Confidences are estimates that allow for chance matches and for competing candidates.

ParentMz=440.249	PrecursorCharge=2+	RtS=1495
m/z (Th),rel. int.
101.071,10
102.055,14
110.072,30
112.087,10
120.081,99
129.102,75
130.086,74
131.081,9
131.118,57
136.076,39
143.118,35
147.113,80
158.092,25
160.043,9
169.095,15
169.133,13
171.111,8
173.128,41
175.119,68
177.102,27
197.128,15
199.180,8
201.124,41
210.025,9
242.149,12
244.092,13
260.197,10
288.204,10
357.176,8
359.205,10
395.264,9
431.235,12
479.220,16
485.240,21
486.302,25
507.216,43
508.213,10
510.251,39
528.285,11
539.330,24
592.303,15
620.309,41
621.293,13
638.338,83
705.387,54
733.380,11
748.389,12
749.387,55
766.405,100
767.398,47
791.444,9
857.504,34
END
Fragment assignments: 147.113 -> y1, 260.197 -> y2, 638.338 -> y5, 766.405 -> y6, 242.149 -> b2, 507.216 -> b4, 620.309 -> b5, 733.380 -> b6, 129.102 -> y1-H2O, 130.086 -> y1-NH3, 748.389 -> y6-H2O, 749.387 -> y6-NH3, 479.220 -> a4, 592.303 -> a5, 705.387 -> a6, 101.071 -> Imm-Q
Top hit: LQNEILK, carrying a sodium ion in place of a proton (+21.982 Da) at an undetermined site
P(correct): 90%
Source protein: Cytoskeleton-associated protein 4 (CKAP4, Q07065) | Residues: 207-213 | Protein's organism: Homo sapiens | Precursor neutral mass: 878.483 Da

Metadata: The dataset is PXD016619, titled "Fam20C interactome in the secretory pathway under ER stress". The biological source of the sample is Homo sapiens. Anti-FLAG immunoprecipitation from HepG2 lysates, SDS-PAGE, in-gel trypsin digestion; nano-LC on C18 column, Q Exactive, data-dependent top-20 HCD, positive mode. Experimental condition: strain: HepG2; material: cells; genotype: FLAG-tagged Fam20C overexpression; extract: anti-FLAG immunoprecipitation, in-gel digest. Digestion was done with trypsin. The fragmentation method was HCD, and the measurements were made on Q Exactive.